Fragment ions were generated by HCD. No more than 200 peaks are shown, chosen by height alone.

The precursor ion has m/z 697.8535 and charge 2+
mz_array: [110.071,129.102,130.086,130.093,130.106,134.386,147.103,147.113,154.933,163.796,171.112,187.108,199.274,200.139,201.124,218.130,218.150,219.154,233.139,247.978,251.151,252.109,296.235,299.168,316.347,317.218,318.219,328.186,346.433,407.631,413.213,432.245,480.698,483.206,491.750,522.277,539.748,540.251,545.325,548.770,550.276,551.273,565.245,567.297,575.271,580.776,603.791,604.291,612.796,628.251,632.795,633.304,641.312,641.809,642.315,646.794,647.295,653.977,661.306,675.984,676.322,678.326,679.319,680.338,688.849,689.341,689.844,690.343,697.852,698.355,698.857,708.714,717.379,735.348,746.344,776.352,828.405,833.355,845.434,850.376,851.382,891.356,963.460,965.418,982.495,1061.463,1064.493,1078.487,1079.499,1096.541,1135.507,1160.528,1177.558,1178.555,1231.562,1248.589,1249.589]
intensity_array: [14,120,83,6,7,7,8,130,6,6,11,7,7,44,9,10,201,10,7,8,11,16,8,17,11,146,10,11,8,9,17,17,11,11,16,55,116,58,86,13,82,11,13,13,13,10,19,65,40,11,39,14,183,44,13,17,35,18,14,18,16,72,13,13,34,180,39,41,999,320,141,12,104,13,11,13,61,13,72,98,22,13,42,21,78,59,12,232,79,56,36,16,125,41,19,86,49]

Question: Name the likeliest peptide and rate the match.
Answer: IGQNHQGDLDVAK (99%)

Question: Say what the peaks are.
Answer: 110.071 imm(H); 129.102 y1-18; 130.086 y1-17; 130.106 y1-18 13C; 147.113 y1; 171.112 b2; 200.139 y2-18; 201.124 y2-17; 218.150 y2; 219.154 y2 13C; 252.109 NH internal; 299.168 b3; 317.218 y3; 318.219 y3 13C; 328.186 LDV internal; 413.213 b4; 432.245 y4; 491.750 y9^2; 522.277 a5; 539.748 b10^2; 540.251 b10^2 13C; 545.325 y5; 548.770 y10^2; 550.276 b5; 580.776 b11-17^2; 603.791 y11-18^2; 604.291 y11-17^2; 612.796 y11^2; 632.795 y12-17^2; 641.312 y12^2; 641.809 y12^2 13C; 642.315 y12^2 13C2; 661.306 b6-17; 678.326 b6; 688.849 prec-18^2; 689.341 prec-17^2; 689.844 prec-17^2 13C; 690.343 prec-17^2 13C2; 697.852 prec^2; 698.355 prec^2 13C; 698.857 prec^2 13C2; 717.379 y7; 735.348 b7; 828.405 y8-17; 833.355 b8-17; 845.434 y8; 850.376 b8; 851.382 b8 13C; 963.460 b9; 982.495 y9; 1061.463 b10-17; 1078.487 b10; 1079.499 b10 13C; 1096.541 y10; 1160.528 b11-17; 1177.558 b11; 1178.555 b11 13C; 1231.562 b12-17; 1248.589 b12; 1249.589 b12 13C

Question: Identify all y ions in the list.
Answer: y1, y2, y3, y4, y5, y7, y8, y9, y10, y11 and y12.

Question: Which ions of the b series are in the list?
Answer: b2, b3, b4, b5, b6, b7, b8, b9, b10, b11 and b12.